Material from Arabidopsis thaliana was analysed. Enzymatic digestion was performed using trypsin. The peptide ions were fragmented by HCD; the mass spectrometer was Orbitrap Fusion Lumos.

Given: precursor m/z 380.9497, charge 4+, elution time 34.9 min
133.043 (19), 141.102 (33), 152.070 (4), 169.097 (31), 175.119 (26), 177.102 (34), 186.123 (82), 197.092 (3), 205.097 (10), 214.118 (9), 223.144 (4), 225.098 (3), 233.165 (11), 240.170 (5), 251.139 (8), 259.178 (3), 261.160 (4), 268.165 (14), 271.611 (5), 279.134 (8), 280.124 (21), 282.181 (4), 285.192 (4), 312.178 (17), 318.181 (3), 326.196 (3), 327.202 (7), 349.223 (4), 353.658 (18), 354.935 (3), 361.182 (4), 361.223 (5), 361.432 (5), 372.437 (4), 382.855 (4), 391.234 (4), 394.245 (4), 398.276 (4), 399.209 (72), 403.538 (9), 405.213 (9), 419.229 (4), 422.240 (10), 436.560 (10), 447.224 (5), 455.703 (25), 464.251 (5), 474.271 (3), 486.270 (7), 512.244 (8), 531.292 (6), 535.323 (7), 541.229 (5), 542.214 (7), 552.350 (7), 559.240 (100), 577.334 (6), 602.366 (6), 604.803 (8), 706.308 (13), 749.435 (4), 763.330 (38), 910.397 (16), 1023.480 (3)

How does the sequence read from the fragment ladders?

A precursor at m/z 380.9497 with charge 4+ means a neutral mass of 1519.770 Da.

Reading the y ions from the C-terminus, with water plus a proton (19.018) as the start:
y1 175.119: +156.101 = R
y2 312.178: +137.059 = H
y3 399.209: +87.031 = S
y4 559.240: +160.031 = C(+57.02)
y5 706.308: +147.068 = F
y6 763.330: +57.022 = G
y7 910.397: +147.067 = F
y8 1023.480: +113.083 = L/I
Gap between the last y ion and the whole peptide (MH+): 497.30 = an unresolved gap

So far the sequence reads [497.30]LFGFC(cam)SHR, with masses in place of the unread parts. Mass does not tell L from I, so L stands for either.

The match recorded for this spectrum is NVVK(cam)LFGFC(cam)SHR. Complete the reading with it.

NVVK(cam) weighs 497.296, for the gap of 497.30.
Total: 1519.772 Da calculated, 1519.770 Da from the precursor.

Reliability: 90%
Fragment matches: {"175.119": "y(1)", "312.178": "y(2)", "399.209": "y(3)", "559.240": "y(4)", "280.124": "y(4)++", "706.308": "y(5)", "353.658": "y(5)++", "763.330": "y(6)", "910.397": "y(7)", "455.703": "y(7)++", "1023.480": "y(8)", "512.244": "y(8)++", "604.803": "y(9)++", "403.538": "y(9)+++", "436.560": "y(10)+++", "214.118": "b(2)", "541.229": "y(4)-H2O", "542.214": "y(4)-NH3", "271.611": "y(4)-NH3++", "197.092": "b(2)-NH3", "186.123": "a(2)", "285.192": "a(3)", "177.102": "int. FG-CO", "205.097": "int. FG", "225.098": "int. SH", "233.165": "int. LF-CO", "261.160": "int. LF", "318.181": "int. LFG", "398.276": "int. VK(cam)L", "133.043": "immonium C(cam)"}